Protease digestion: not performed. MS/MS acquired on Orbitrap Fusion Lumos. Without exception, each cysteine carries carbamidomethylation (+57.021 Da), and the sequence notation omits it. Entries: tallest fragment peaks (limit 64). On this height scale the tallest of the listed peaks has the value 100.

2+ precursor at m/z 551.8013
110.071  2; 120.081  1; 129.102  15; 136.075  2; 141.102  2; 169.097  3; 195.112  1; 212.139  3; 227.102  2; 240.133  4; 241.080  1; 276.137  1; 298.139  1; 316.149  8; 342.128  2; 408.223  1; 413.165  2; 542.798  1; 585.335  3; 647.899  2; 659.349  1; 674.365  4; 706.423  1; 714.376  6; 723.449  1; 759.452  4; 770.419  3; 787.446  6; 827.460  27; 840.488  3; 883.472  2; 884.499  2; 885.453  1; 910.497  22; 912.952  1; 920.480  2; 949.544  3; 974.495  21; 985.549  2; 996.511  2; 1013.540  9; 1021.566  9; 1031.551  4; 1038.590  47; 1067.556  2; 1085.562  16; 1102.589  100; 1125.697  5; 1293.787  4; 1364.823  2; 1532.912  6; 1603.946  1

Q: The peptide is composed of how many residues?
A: 9 amino acid residues.

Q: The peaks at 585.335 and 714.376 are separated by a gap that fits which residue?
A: Here the gap is 129.041, a match for glutamate (E) with its residue mass of 129.043.

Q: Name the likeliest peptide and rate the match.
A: {"KM(+15.99)LERIPEA": 0.99}

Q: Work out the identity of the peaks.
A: 212.139 is b2-64, 276.137 is b2, 298.139 is y3-18, 316.149 is y3, 542.798 is prec-18(2+), 585.335 is y5, 674.365 is b5, 714.376 is y6, 723.449 is b6-64, 759.452 is a6, 770.419 is b6-17, 787.446 is b6, 827.460 is y7, 884.499 is b7, 910.497 is y8-64, 949.544 is b8-64, 974.495 is y8, 985.549 is a8, 996.511 is b8-17, 1013.540 is b8, 1102.589 is prec